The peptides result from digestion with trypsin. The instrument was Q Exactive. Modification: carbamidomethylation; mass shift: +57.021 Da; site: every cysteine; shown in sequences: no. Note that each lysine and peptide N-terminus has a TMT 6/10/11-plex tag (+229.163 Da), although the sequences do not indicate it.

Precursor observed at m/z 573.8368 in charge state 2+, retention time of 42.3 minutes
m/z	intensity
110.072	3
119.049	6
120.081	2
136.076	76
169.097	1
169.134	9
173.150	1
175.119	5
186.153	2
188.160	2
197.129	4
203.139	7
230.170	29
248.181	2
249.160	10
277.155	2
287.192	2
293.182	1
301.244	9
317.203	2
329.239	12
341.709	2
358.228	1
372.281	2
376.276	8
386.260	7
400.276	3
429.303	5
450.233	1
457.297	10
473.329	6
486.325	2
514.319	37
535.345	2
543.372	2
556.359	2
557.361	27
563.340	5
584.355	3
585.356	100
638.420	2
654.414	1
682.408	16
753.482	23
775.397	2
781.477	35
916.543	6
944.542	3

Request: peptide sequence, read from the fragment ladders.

Taking the precursor at m/z 573.8368 with its charge of 2+, we get a neutral mass of 1145.659 Da.

b series | from N-terminus | start H+ (1.007):
b1 329.239: +328.232 = V with the terminal +229.16
b2 386.260: +57.021 = G
b3 457.297: +71.037 = A
b4 514.319: +57.022 = G
b5 585.356: +71.037 = A
b6 682.408: +97.052 = P
b7 781.477: +99.069 = V
b8 944.542: +163.065 = Y
MH+ less water exceeds the last b ion by 184.11, corresponding to a gap, perhaps A + L/I

Reading, N- to C-terminus: VGAGAPVY(184.11 Da) (unresolved stretches are given as masses).

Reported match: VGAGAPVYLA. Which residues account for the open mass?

LA accounts for the 184.11 gap (calc. 184.121).
The peptide's calculated mass is 1145.665 Da.

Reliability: confident
Identified fragments: immonium Y 136.076, internal-AP 169.097, internal-PV-CO 169.134, internal-PV 197.129, y2 203.139, cleaved tag 230.170, internal-YL-CO 249.160, internal-YL 277.155, a1 301.244, b1 329.239, b2 386.260, a3 429.303, b3 457.297, a4 486.325, b4 514.319, a5 557.361, b5 585.356, a6 654.414, b6 682.408, a7 753.482, b7 781.477, a8 916.543, b8 944.542